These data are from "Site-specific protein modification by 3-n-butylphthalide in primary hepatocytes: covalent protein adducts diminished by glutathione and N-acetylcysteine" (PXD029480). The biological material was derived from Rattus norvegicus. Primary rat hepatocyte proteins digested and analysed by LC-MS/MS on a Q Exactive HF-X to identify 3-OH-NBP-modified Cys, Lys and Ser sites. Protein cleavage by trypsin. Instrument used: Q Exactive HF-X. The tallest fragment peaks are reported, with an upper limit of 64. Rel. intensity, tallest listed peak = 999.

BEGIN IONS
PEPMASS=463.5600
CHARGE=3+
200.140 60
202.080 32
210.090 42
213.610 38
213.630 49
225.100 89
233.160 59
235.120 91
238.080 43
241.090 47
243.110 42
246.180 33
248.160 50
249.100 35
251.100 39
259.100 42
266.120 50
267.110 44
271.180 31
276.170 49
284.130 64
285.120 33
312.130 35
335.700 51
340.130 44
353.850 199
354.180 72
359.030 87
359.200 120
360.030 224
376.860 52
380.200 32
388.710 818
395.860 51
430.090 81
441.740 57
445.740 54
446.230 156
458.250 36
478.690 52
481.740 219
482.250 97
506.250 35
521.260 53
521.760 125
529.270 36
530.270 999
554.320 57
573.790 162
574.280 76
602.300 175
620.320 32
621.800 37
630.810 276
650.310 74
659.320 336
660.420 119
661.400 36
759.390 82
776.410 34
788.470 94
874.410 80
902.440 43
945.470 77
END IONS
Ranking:
#1 AGGGSPADGGFRPSR [firm, 99%]
Modifications: none | Molecular formula: C57H89N21O20 | Calculated mass: 1387.6593 Da | Precursor mass error: -0.8 ppm | Intensity explained: 61% | Cleavages seen: 9 of 14 | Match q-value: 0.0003 | Protein match: NAD kinase 2, mitochondrial (Nadk2, Q1HCL7) | Protein's organism: Rattus norvegicus | Measured neutral mass: 1387.658 Da | Termini: one end was not made by the enzyme | Order not shown by the fragments: G9-R12, P13-R15
Peak identities: 225.100 -> b4-18, 243.110 -> b4, 312.130 -> b5-18, 359.200 -> y3, 380.200 -> y7-17^2+, 388.710 -> y7^2+, 446.230 -> y8^2+, 458.250 -> int GFRP, 481.740 -> y9^2+, 521.260 -> y10-18^2+, 521.760 -> y10-17^2+, 530.270 -> y10^2+, 573.790 -> y11^2+, 602.300 -> y12^2+, 621.800 -> y13-18^2+, 630.810 -> y13^2+, 650.310 -> y14-18^2+, 659.320 -> y14^2+, 759.390 -> y7-17, 776.410 -> y7, 874.410 -> y8-17, 945.470 -> y9-17